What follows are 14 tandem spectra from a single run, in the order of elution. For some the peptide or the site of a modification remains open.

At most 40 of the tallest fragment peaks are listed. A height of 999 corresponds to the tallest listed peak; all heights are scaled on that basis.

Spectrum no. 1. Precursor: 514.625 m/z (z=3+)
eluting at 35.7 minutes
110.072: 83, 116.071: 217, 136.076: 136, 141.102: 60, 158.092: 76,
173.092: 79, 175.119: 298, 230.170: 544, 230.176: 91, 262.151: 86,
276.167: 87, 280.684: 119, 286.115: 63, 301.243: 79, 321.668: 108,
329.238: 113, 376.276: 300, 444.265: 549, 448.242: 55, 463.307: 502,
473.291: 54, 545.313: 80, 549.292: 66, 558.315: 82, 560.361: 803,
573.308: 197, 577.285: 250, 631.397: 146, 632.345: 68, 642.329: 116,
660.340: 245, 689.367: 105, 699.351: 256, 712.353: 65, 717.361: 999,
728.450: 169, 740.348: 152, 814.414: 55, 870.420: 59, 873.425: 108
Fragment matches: 230.170 -> intact tag, 280.684 -> y3++, 301.243 -> a1+, 329.238 -> b1+, 376.276 -> y1+, 444.265 -> b2+, 463.307 -> y2+, 545.313 -> a3+, 560.361 -> y3+, 573.308 -> b3+, 631.397 -> y4+, 632.345 -> a4+, 642.329 -> b4-H2O+, 660.340 -> b4+, 689.367 -> a5+, 699.351 -> b5-H2O+, 717.361 -> b5+, 728.450 -> y5+, 814.414 -> b6+
Call: [+229.1629]-VDESGPPAPSK[+229.1629]
Assignment confidence: 99%
PTMs: a TMT 6/10/11-plex tag on the N-terminus and a TMT 6/10/11-plex tag on K11; Share of listed intensity explained: 71%; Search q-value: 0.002; Protein: Sister chromatid cohesion protein PDS5 homolog A (PDS5A, Q29RF7); Precursor neutral mass: 1540.853 Da

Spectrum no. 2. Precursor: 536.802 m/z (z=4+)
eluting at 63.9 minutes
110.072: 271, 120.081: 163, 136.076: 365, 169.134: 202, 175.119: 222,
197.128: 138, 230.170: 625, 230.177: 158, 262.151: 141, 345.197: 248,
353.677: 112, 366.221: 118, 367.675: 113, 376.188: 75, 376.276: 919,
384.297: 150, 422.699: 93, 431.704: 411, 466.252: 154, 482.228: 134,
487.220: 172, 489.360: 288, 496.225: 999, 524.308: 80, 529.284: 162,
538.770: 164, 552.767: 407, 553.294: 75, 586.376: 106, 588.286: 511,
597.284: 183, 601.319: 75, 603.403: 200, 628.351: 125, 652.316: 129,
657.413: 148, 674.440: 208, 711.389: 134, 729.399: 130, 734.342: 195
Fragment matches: 110.072 -> H immonium, 169.134 -> internal-VP-CO, 197.128 -> internal-VP, 230.170 -> intact tag, 345.197 -> b1+, 367.675 -> b4++, 376.276 -> y1+, 422.699 -> b5-H2O++, 431.704 -> b5++, 487.220 -> b6-H2O++, 489.360 -> y2+, 496.225 -> b6++, 552.767 -> b7++, 586.376 -> y3-NH3+, 588.286 -> b8++, 597.284 -> b3+, 603.403 -> y3+, 657.413 -> y4-NH3+, 674.440 -> y4+, 734.342 -> b4+
Call: [+229.1629]-N[+0.9840]HDHQEIAVPVANLK[+229.1629]
Assignment confidence: 99%
PTMs: a TMT 6/10/11-plex tag on the N-terminus, deamidation on N1 and a TMT 6/10/11-plex tag on K15; Share of listed intensity explained: 69%; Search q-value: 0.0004; Protein: Nucleoplasmin-3 (NPM3, O75607); Precursor neutral mass: 2143.179 Da

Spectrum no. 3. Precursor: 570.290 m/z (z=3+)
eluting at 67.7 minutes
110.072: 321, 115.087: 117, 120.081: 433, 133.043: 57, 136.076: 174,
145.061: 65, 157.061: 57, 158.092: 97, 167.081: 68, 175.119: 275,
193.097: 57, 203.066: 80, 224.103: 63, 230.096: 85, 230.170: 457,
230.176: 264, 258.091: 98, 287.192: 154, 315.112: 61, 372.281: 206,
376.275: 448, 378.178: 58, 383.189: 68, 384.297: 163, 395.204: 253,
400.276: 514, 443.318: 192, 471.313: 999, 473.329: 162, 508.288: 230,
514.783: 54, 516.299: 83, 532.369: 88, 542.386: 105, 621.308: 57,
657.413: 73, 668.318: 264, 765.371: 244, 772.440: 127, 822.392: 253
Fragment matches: 133.043 -> C(cam) immonium, 136.076 -> Y immonium, 158.092 -> y1-NH3+, 175.119 -> y1+, 203.066 -> internal-SD, 230.096 -> internal-PC[+57.0215]-CO, 230.170 -> intact tag, 258.091 -> internal-PC[+57.0215], 287.192 -> b1+, 315.112 -> internal-GPC[+57.0215], 372.281 -> a2+, 378.178 -> y3-NH3+, 383.189 -> y6++, 395.204 -> y3+, 400.276 -> b2+, 443.318 -> a3+, 471.313 -> b3+, 508.288 -> y4+, 657.413 -> b5+, 668.318 -> y5+, 765.371 -> y6+, 772.440 -> b6+, 822.392 -> y7+
Call: [+229.1629]-GLAVSDN[+0.9840]GPC[+57.0215]LGYR
Assignment confidence: 99%
PTMs: a TMT 6/10/11-plex tag on the N-terminus, deamidation on N7 and carbamidomethylation on C10; Share of listed intensity explained: 66%; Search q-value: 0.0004; Protein: Long-chain-fatty-acid--CoA ligase 5 (ACSL5, Q9ULC5); Precursor neutral mass: 1707.848 Da

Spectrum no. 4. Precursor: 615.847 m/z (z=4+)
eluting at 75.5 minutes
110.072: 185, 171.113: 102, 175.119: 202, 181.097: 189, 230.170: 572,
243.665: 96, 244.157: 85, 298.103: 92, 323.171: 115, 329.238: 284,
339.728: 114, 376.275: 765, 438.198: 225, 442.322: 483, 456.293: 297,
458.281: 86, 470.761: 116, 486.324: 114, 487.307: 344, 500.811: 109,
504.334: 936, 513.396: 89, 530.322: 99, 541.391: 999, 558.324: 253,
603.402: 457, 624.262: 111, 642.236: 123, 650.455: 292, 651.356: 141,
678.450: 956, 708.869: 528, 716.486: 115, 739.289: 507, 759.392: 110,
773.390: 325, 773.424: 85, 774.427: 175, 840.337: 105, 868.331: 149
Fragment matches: 110.072 -> H immonium, 230.170 -> intact tag, 244.157 -> y2-NH3++, 323.171 -> internal-PPQ, 329.238 -> b1+, 339.728 -> b4++, 376.275 -> y1+, 438.198 -> internal-PPQD, 442.322 -> b2+, 486.324 -> y2-H2O+, 487.307 -> y2-NH3+, 500.811 -> b7++, 504.334 -> y2+, 513.396 -> a3+, 541.391 -> b3+, 558.324 -> b8++, 603.402 -> y3+, 624.262 -> internal-PPQDGE, 642.236 -> internal-PQDGED, 650.455 -> a4+, 651.356 -> b10++, 678.450 -> b4+, 708.869 -> b11++, 716.486 -> y4+, 773.390 -> b12++
Call: [+229.1629]-VLVHPPQDGEDEPTLVQK[+229.1629] via the M+1 peak
Assignment confidence: 99%
PTMs: a TMT 6/10/11-plex tag on the N-terminus and a TMT 6/10/11-plex tag on K18; Share of listed intensity explained: 78%; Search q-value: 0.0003; Protein: ATP-dependent Clp protease proteolytic subunit, mitochondrial (CLPP, Q16740); Precursor neutral mass: 2459.359 Da (M+1 peak)

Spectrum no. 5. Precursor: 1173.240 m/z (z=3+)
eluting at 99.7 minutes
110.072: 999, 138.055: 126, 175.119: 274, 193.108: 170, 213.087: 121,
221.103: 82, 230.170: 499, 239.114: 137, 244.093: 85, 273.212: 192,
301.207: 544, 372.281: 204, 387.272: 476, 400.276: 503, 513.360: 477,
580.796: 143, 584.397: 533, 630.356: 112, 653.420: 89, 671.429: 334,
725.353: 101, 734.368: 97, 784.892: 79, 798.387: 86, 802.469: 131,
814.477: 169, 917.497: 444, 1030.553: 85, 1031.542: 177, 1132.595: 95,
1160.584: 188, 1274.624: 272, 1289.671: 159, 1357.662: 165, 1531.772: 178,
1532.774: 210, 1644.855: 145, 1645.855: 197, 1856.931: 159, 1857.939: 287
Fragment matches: 110.072 -> H immonium, 175.119 -> y1+, 213.087 -> internal-PD, 221.103 -> internal-HT-H2O, 230.170 -> intact tag, 239.114 -> internal-HT, 244.093 -> internal-NE, 273.212 -> a1+, 301.207 -> b1+, 372.281 -> a2+, 387.272 -> y3+, 400.276 -> b2+, 513.360 -> b3+, 584.397 -> b4+, 630.356 -> y5+, 653.420 -> b5-H2O+, 671.429 -> b5+, 802.469 -> b6+, 814.477 -> y7+, 917.497 -> b7+, 1030.553 -> y9+, 1031.542 -> b8+, 1160.584 -> b9+, 1274.624 -> b10+, 1289.671 -> y12+, 1357.662 -> b11-CH4SO+, 1531.772 -> y15+, 1532.774 -> y15+ iso1, 1644.855 -> y16+, 1645.855 -> y16+ iso1, 1856.931 -> y18+, 1857.939 -> y18+ iso1
Call: [+229.1629]-AVLASMDNENM[+15.9949]HTPDIGGQGTTSEAIQDVIR via the M+2 peak
Assignment confidence: 98%
PTMs: a TMT 6/10/11-plex tag on the N-terminus and oxidation on M11; Share of listed intensity explained: 91%; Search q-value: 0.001; Protein: Isocitrate dehydrogenase [NAD] subunit gamma, mitochondrial (IDH3G, P51553); Precursor neutral mass: 3516.698 Da (M+2 peak)

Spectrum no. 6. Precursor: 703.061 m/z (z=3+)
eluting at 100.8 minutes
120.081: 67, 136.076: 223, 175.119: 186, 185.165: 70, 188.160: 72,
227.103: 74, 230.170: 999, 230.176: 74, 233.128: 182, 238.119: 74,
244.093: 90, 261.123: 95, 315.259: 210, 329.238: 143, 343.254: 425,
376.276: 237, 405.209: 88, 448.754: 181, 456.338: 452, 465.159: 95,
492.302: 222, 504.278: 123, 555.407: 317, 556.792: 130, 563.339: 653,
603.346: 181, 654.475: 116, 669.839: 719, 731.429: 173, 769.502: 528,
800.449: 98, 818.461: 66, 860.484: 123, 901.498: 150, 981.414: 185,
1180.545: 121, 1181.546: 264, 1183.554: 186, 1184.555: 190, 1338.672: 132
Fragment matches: 230.170 -> intact tag, 315.259 -> a1+, 343.254 -> b1+, 376.276 -> y1+, 448.754 -> y5++, 456.338 -> b2+, 555.407 -> b3+, 556.792 -> y7++, 654.475 -> b4+, 669.839 -> y9++, 769.502 -> b5+, 1338.672 -> y9+
Call: [+229.1629]-LLVVDPETDEQLQK[+229.1629] with a sodium ion in place of a proton (+21.982 Da); the site is not settled
Assignment confidence: 90%
Protein: Na(+)/H(+) exchange regulatory cofactor NHE-RF1 (NHERF1, O14745); Precursor neutral mass: 2106.161 Da

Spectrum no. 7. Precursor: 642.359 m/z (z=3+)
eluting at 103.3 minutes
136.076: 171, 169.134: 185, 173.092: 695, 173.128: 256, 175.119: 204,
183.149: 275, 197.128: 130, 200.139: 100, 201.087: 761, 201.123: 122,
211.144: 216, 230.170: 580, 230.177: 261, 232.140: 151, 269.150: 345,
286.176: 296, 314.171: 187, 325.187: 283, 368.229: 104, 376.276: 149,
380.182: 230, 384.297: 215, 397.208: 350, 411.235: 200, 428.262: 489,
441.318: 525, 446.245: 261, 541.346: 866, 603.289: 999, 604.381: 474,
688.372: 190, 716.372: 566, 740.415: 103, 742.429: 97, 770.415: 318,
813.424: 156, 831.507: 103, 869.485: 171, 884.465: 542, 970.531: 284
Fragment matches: 136.076 -> Y immonium, 175.119 -> y1+, 230.170 -> intact tag, 232.140 -> y2+, 740.415 -> b6-NH3+
Call: [+229.1629]-LGGRSGGYSSGK[+229.1629]QGR
Assignment confidence: 20%
Could also be: [+229.1629]-TDLEIQIEELNK[+229.1629], carrying a sodium ion in place of a proton (+21.982 Da) at an undetermined site (prob. 10%)
Precursor neutral mass: 1924.055 Da

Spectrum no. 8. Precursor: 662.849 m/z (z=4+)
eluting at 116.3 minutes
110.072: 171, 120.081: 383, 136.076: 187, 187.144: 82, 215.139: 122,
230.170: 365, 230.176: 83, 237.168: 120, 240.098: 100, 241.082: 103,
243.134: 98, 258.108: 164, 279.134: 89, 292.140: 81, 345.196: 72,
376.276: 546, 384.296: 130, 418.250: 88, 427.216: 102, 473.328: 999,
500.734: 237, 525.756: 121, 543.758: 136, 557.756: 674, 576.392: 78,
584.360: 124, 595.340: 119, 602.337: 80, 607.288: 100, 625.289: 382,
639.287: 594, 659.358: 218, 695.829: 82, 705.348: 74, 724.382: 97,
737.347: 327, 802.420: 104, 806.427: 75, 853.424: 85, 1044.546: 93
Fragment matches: 110.072 -> H immonium, 136.076 -> Y immonium, 187.144 -> internal-IT-CO, 215.139 -> internal-IT, 230.170 -> intact tag, 237.168 -> y2++, 240.098 -> internal-EQ-H2O, 243.134 -> internal-IE, 258.108 -> internal-EQ, 345.196 -> b1+, 376.276 -> y1+, 427.216 -> b5++, 473.328 -> y2+, 500.734 -> b6++, 557.756 -> b7++, 584.360 -> y3-NH3+, 595.340 -> b3+, 639.287 -> b8++, 695.829 -> b9++, 724.382 -> b4+, 737.347 -> b10-H2O++, 853.424 -> b5+
Call: [+229.1629]-DLHEEM[+15.9949]NYITAIIEEQPK[+229.1629] via the M+1 peak
Assignment confidence: 99%
PTMs: a TMT 6/10/11-plex tag on the N-terminus, oxidation on M6 and a TMT 6/10/11-plex tag on K18; Share of listed intensity explained: 69%; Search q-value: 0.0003; Protein: Protein farnesyltransferase/geranylgeranyltransferase type-1 subunit alpha (FNTA, P49354); Precursor neutral mass: 2647.367 Da (M+1 peak)

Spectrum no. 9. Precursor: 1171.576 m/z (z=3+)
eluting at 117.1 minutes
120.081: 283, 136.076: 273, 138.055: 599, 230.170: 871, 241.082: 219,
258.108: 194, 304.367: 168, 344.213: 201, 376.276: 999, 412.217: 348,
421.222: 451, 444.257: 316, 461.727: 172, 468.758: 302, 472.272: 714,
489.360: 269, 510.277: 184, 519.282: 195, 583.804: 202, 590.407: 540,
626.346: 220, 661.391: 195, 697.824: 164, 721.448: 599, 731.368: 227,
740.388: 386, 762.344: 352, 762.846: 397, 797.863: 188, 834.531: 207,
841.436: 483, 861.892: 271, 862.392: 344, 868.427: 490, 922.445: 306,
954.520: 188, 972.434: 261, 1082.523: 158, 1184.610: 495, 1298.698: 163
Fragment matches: 120.081 -> F immonium, 136.076 -> Y immonium, 230.170 -> intact tag, 376.276 -> y1+, 461.727 -> b5++, 489.360 -> y2+, 590.407 -> y3+, 697.824 -> b9++, 721.448 -> y4+, 762.344 -> b10++, 762.846 -> b10++ iso1, 797.863 -> b11++, 834.531 -> y5+, 861.892 -> b12++, 862.392 -> b12++ iso1, 922.445 -> b5+
Call: [+229.1629]-ERYEDSQQEEAQYGAMFQEQLMTLK[+229.1629] via the M+2 peak
Assignment confidence: 90%
PTMs: a TMT 6/10/11-plex tag on the N-terminus and a TMT 6/10/11-plex tag on K25; Share of listed intensity explained: 46%; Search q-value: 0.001; Protein: Nuclear mitotic apparatus protein 1 (NUMA1, Q14980); Precursor neutral mass: 3511.706 Da (M+2 peak)

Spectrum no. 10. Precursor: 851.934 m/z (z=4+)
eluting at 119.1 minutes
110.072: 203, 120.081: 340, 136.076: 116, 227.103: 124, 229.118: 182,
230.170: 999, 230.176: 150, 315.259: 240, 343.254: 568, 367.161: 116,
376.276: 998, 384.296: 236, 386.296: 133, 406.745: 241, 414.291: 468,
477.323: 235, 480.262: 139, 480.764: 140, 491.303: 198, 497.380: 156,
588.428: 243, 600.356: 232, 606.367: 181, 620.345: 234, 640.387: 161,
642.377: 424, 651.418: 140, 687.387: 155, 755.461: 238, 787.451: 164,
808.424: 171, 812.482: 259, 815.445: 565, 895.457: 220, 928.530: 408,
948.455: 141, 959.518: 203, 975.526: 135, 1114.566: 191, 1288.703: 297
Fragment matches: 120.081 -> F immonium, 230.170 -> intact tag, 315.259 -> a1+, 343.254 -> b1+, 367.161 -> internal-PGPD, 376.276 -> y1+, 491.303 -> y2+, 600.356 -> b3+, 620.345 -> y3+, 687.387 -> b4+, 787.451 -> a5+, 815.445 -> b5+, 928.530 -> b6+
Call: [+229.1629]-LQESQLPGPDQLQQFQVVC[+57.0215]ETEEDK[+229.1629] via the M+1 peak
Assignment confidence: 90%
PTMs: a TMT 6/10/11-plex tag on the N-terminus, carbamidomethylation on C19 and a TMT 6/10/11-plex tag on K25; Share of listed intensity explained: 49%; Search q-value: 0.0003; Protein: Probable ATP-dependent RNA helicase DDX56 (DDX56, Q9NY93); Precursor neutral mass: 3403.707 Da (M+1 peak)

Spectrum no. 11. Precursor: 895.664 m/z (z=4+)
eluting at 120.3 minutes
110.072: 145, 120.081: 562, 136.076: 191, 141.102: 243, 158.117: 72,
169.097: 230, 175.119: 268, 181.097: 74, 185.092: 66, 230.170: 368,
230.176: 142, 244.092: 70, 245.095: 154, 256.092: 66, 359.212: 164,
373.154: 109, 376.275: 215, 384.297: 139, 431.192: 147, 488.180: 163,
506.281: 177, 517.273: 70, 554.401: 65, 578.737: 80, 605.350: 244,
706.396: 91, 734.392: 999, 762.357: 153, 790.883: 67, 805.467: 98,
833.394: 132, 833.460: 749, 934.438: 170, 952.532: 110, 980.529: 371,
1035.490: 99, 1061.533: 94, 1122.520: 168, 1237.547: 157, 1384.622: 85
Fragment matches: 120.081 -> F immonium, 141.102 -> internal-AP-CO, 169.097 -> internal-AP, 175.119 -> y1+, 230.170 -> intact tag, 244.092 -> internal-QD, 245.095 -> internal-PM[+15.9949], 359.212 -> b1+, 373.154 -> internal-PM[+15.9949]Q, 431.192 -> internal-PAFD, 488.180 -> internal-PM[+15.9949]QD, 506.281 -> b2+, 517.273 -> y4+, 605.350 -> b3+, 706.396 -> a4+, 734.392 -> b4+, 762.357 -> y6+, 805.467 -> a5+, 833.394 -> y7+, 833.460 -> b5+, 934.438 -> y8+, 952.532 -> a6+, 980.529 -> b6+, 1035.490 -> y9+, 1122.520 -> y10+, 1237.547 -> y11+, 1384.622 -> y12+
Call: [+229.1629]-EFVEVFPM[+15.9949]QDSGADGTAPAFDSTTANMNLDR via the M+1 peak
Assignment confidence: 95%
PTMs: a TMT 6/10/11-plex tag on the N-terminus and oxidation on M8; Share of listed intensity explained: 82%; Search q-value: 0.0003; Protein: Inositol 1,4,5-trisphosphate-gated calcium channel ITPR3 (ITPR3, Q14573); Precursor neutral mass: 3578.627 Da (M+1 peak)

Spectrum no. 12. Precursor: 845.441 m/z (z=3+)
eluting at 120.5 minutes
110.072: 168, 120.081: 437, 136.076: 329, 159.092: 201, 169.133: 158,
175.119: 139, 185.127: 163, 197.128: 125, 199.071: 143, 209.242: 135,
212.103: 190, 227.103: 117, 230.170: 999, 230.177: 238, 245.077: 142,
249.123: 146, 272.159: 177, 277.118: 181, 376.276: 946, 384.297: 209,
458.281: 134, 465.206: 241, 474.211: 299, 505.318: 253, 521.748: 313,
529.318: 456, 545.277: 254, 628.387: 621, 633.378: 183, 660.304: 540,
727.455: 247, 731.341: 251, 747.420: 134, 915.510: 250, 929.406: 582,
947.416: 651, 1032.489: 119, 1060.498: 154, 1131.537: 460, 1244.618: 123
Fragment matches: 120.081 -> F immonium, 185.127 -> internal-LA, 212.103 -> internal-PN, 230.170 -> intact tag, 245.077 -> internal-ED, 249.123 -> internal-FE-CO, 277.118 -> internal-FE, 376.276 -> y1+, 505.318 -> y2+, 545.277 -> b3+, 633.378 -> y3+, 660.304 -> b4+, 731.341 -> b5+, 747.420 -> y4+, 915.510 -> y6+, 929.406 -> b7-H2O+, 947.416 -> b7+, 1060.498 -> b8+, 1131.537 -> b9+, 1244.618 -> b10+
Call: [+229.1629]-AEDN[+0.9840]ADTLALVFEAPNQEK[+229.1629]
Assignment confidence: 99%
PTMs: a TMT 6/10/11-plex tag on the N-terminus, deamidation on N4 and a TMT 6/10/11-plex tag on K19; Share of listed intensity explained: 61%; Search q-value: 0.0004; Protein: Proliferating cell nuclear antigen (PCNA, P12004); Precursor neutral mass: 2533.301 Da

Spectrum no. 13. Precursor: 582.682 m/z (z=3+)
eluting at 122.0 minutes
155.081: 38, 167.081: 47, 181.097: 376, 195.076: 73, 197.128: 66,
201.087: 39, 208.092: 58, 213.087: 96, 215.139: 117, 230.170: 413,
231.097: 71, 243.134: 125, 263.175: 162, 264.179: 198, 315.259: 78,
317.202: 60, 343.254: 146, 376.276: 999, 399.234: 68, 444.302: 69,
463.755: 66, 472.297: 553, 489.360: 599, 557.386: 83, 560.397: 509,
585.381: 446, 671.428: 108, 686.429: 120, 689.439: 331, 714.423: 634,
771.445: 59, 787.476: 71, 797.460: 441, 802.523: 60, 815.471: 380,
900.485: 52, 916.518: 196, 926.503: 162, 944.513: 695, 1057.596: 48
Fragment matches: 201.087 -> internal-EA, 213.087 -> internal-ET-H2O, 215.139 -> internal-Q[+0.9840]L-CO, 230.170 -> intact tag, 231.097 -> internal-ET, 243.134 -> internal-Q[+0.9840]L, 315.259 -> a1+, 343.254 -> b1+, 376.276 -> y1+, 444.302 -> a2+, 472.297 -> b2+, 489.360 -> y2+, 557.386 -> a3+, 560.397 -> y3+, 585.381 -> b3+, 671.428 -> y4-H2O+, 686.429 -> a4+, 689.439 -> y4+, 714.423 -> b4+, 787.476 -> a5+, 797.460 -> b5-H2O+, 802.523 -> y5+, 815.471 -> b5+, 916.518 -> a6+, 926.503 -> b6-H2O+, 944.513 -> b6+, 1057.596 -> b7+
Call: [+229.1629]-LQ[+0.9840]LETEIEALK[+229.1629]
Assignment confidence: 99%
PTMs: a TMT 6/10/11-plex tag on the N-terminus, deamidation on Q2 and a TMT 6/10/11-plex tag on K11; Share of listed intensity explained: 85%; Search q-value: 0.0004; Protein: Keratin, type I cytoskeletal 18 (KRT18, P05783); Precursor neutral mass: 1745.024 Da

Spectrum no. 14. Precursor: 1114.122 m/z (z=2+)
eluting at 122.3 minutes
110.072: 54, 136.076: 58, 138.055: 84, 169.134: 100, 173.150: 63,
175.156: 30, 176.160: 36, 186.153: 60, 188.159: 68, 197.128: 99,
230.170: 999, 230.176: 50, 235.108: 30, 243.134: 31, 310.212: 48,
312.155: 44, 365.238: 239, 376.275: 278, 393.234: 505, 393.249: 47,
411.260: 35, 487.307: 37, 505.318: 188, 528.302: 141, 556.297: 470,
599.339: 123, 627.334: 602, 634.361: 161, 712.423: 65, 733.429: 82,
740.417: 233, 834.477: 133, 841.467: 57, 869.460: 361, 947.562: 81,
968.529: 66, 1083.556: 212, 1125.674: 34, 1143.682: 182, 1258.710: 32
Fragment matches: 136.076 -> Y immonium, 169.134 -> internal-PV-CO, 197.128 -> internal-PV, 230.170 -> intact tag, 235.108 -> internal-YA, 243.134 -> internal-IE, 310.212 -> internal-PVL, 312.155 -> internal-VDP, 365.238 -> a1+, 376.275 -> y1+, 393.234 -> b1+, 411.260 -> internal-PVLT, 487.307 -> y2-H2O+, 505.318 -> y2+, 528.302 -> a2+, 556.297 -> b2+, 599.339 -> a3+, 627.334 -> b3+, 634.361 -> y3+, 712.423 -> a4+, 733.429 -> y4+, 740.417 -> b4+, 834.477 -> y5+, 841.467 -> a5+, 869.460 -> b5+, 947.562 -> y6+, 968.529 -> b6+, 1083.556 -> b7+, 1125.674 -> y8-H2O+, 1143.682 -> y8+, 1258.710 -> y9+
Call: [+229.1629]-YYAIEVDPVLTVEEK[+229.1629] via the M+1 peak
Assignment confidence: 99%
PTMs: a TMT 6/10/11-plex tag on the N-terminus and a TMT 6/10/11-plex tag on K15; Share of listed intensity explained: 92%; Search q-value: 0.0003; Protein: Cytosolic 5'-nucleotidase 3A (NT5C3A, Q9H0P0); Precursor neutral mass: 2226.229 Da (M+1 peak)

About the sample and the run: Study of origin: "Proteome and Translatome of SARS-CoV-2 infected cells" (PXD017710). The analysed material came from Homo sapiens. Conditions of this sample: run type: fraction series; material: cells; fraction: 3. Digestion: trypsin. Which instrument and fragmentation? Q Exactive HF and HCD.